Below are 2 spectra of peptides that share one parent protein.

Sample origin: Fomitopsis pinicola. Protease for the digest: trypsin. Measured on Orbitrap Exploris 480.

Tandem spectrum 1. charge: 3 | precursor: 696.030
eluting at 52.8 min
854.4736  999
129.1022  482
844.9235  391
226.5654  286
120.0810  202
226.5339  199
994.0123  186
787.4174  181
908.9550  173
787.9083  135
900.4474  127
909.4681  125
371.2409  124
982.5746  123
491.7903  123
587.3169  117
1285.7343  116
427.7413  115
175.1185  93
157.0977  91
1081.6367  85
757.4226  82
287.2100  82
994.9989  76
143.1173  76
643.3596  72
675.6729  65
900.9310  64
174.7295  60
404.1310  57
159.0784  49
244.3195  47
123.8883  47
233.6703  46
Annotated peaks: 175.1185 y1 +R | 371.2409 y3 +PV | 587.3169 y5 +SE | 757.4226 y7 +GI | 854.4736 y8 +P | 427.7413 y8(2+) | 982.5746 y9 +K | 491.7903 y9(2+) | 1081.6367 y10 +V | 1285.7343 y12 +GF | 643.3596 y12(2+) | 787.4174 y14(2+) +C[Carbamidomethyl]Q | 844.9235 y15(2+) +D | 908.9550 y16(2+) +Q | 994.0123 y18(2+) +GL | 157.0977 b2 +VG | 900.4474 y16-NH3(2+) | 129.1022 a2 | 120.0810 F immonium
First choice: VGLQDC[Carbamidomethyl]QGFVKPGISEPVR
Certainty: very strong, 99%

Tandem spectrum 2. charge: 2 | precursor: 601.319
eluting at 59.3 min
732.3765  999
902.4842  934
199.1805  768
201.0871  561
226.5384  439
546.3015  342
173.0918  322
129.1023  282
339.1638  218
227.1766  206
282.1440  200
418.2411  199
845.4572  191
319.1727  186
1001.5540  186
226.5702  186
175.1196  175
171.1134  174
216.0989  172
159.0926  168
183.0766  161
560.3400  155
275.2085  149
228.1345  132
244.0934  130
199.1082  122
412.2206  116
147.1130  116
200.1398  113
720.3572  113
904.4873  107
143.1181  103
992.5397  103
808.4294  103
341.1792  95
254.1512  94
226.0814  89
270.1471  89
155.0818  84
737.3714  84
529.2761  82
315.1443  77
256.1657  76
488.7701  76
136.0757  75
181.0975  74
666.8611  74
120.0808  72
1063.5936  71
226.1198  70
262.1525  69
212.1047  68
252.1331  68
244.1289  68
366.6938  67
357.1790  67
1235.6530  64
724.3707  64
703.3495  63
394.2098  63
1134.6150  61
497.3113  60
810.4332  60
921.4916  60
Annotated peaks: 175.1196 y1 +R | 262.1525 y2 +S | 319.1727 y3 +G | 418.2411 y4 +V | 546.3015 y5 +Q | 732.3765 y6 +W | 366.6938 y6(2+) | 845.4572 y7 +L | 902.4842 y8 +G | 1001.5540 y9 +V | 201.0871 b2 +EA | 357.1790 b4 +VG | 529.2761 y5-NH3 | 183.0766 b2-H2O | 282.1440 b3-H2O | 339.1638 b4-H2O | 173.0918 a2 | 143.1181 int(AV-CO) | 171.1134 int(AV) | 200.1398 int(QV-CO) | 226.1198 int(VGS-H2O) | 228.1345 int(QV) | 244.1289 int(VGS) | 315.1443 int(WQ) | 159.0926 W immonium
First choice: EAVGLWQVGSR
Certainty: very strong, 99%

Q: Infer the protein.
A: Uncharacterized protein (FOMPIDRAFT_1062930, S8DQJ9, Fomitopsis schrenkii).

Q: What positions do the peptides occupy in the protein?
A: EAVGLWQVGSR (30-40), VGLQDCQGFVKPGISEPVR (142-160).

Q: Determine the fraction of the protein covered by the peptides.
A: They cover 16% of the protein, 30 of its 193 residues.